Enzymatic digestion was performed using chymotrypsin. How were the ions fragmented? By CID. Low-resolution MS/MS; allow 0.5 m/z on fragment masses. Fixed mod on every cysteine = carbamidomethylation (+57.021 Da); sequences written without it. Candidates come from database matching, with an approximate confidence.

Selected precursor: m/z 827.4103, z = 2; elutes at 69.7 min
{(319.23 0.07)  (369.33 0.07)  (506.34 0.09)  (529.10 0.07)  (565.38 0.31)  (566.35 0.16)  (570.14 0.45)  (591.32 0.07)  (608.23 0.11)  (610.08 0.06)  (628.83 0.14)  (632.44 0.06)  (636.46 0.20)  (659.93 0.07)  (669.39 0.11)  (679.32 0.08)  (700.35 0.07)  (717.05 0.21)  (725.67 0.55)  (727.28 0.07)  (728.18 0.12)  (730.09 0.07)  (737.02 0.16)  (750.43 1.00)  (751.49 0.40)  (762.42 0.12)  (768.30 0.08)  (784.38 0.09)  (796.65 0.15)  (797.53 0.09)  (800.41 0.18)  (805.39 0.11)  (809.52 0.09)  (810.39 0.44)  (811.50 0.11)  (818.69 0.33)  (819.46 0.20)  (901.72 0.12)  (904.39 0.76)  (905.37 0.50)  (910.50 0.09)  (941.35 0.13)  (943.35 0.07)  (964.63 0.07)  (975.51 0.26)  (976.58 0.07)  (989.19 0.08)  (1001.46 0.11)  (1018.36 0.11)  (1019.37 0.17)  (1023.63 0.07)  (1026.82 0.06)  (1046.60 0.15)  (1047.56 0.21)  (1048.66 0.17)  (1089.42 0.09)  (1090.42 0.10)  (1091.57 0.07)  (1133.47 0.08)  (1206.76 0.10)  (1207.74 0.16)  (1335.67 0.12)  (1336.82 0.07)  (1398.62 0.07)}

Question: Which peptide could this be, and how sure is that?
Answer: {"VRLPVANPQACENW": "99%"}

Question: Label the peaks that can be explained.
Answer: y2 = 319.23, y4 = 608.23, y5 = 679.32, y7 = 904.39, y8 = 1018.36, y9 = 1089.42, y12 = 1398.62, b3 = 369.33, b5 = 565.38, b6 = 636.46, b7 = 750.43, b9 = 975.51, b10 = 1046.60, b11 = 1206.76, b12 = 1335.67, b13^2+ = 725.67, y4-17 = 591.32, y8-17 = 1001.46, parent-18^2+ = 818.69, b5 13C = 566.35, b7 13C = 751.49, y7 13C = 905.37, b9 13C = 976.58, b12 13C = 1336.82

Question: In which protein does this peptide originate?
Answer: Complement C1r subcomponent (C1R, P00736), residues 610 to 623.

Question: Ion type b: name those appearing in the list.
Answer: b3, b5, b6, b7, b9, b10, b11, b12 and b13.

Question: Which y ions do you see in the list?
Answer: y2, y4, y5, y7, y8, y9 and y12.

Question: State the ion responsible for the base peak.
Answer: The identity of the m/z 750.43 peak is b7: the first 7 residues (VRLPVAN), charge 1+.